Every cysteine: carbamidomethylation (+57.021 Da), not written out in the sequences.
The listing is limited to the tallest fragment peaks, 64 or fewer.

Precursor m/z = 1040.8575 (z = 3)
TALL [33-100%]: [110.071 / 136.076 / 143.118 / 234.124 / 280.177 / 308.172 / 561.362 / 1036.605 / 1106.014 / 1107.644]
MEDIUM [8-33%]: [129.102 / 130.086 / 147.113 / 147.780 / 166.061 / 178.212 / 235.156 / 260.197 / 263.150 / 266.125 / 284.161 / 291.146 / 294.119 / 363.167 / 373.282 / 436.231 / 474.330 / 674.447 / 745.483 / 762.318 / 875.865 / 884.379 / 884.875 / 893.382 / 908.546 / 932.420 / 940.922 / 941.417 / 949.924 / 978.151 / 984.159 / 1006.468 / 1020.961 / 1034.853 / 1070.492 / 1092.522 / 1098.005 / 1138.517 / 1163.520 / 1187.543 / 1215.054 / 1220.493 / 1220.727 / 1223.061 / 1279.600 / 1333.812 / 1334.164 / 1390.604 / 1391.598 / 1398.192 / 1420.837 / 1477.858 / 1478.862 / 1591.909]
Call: [+42.0106]-IHQNNGLDTENNHNGSLLAGAYAISTLIK, probable
Modified residues: acetylation on the N-terminus | Formula: C134H214N40O46 | Calculated mass: 3119.5636 Da | Error: -4.1 ppm | Share of listed intensity explained: 37% | Residues the ladder does not order: I1-H13, G20-A21
Assigned peaks:
ion	m/z
Imm-H	110.071
y11	1107.644
y10	1036.605
Imm-Y	136.076
y5	561.362
y2	260.197
y12	1220.727
y1	147.113
y15 isotope	1478.862
y16	1591.909
y7	745.483
y15	1477.858
y1-H2O	129.102
parent-H2O^3+	1034.853
y1-NH3	130.086
y3	373.282
y8	908.546
y4	474.330
y6	674.447
y14	1420.837
int AGAY	363.167
y13	1333.812

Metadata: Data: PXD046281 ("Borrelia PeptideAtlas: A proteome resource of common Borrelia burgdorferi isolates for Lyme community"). The sample originates from Borreliella burgdorferi. Sample conditions: run type: fraction series; strain: B31-5A4; extract: total proteome, high pH reversed-phase fractionation; fraction: fraction 10.